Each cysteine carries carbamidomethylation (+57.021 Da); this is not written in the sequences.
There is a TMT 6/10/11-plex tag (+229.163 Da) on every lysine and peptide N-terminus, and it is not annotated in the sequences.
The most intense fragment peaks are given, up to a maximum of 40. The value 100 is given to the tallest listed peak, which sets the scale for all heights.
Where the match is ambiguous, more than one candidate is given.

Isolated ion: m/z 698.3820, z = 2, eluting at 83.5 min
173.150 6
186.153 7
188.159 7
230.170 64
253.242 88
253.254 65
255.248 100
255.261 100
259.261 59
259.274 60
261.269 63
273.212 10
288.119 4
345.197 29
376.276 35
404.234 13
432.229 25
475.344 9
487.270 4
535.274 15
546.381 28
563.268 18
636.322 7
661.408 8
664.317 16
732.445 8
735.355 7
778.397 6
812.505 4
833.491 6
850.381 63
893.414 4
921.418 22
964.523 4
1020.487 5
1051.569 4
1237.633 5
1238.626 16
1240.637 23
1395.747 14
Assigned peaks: 376.276 y1+; 475.344 y2+; 546.381 y3+; 661.408 y4+; 732.445 y5+; 833.491 y6+; 1051.569 y8+; 345.197 b1+; 432.229 b2+; 563.268 b3+; 664.317 b4+; 735.355 b5+; 850.381 b6+; 921.418 b7+; 1020.487 b8+; 404.234 a2+; 535.274 a3+; 636.322 a4+; 1395.747 p+; 288.119 internal TAD; 230.170 whole tag
Best hit: DSMTADAVK
Certainty: very strong
Formula: C53[13C]8H104N12[15N]2O20S; Calculated mass: 1394.7481 Da; Precursor mass error: +1.0 ppm; Matched intensity: 39%; Cleavages seen: 8 of 8; Species: Mytilus galloprovincialis

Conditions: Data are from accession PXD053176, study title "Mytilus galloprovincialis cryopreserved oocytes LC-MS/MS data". This sample is of Mytilus galloprovincialis origin. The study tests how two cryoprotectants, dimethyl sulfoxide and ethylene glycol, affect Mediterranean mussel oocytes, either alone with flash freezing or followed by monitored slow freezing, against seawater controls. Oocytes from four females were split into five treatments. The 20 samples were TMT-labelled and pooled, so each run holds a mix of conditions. Proteins were cut into peptides with trypsin. Instrument = LTQ Orbitrap Elite.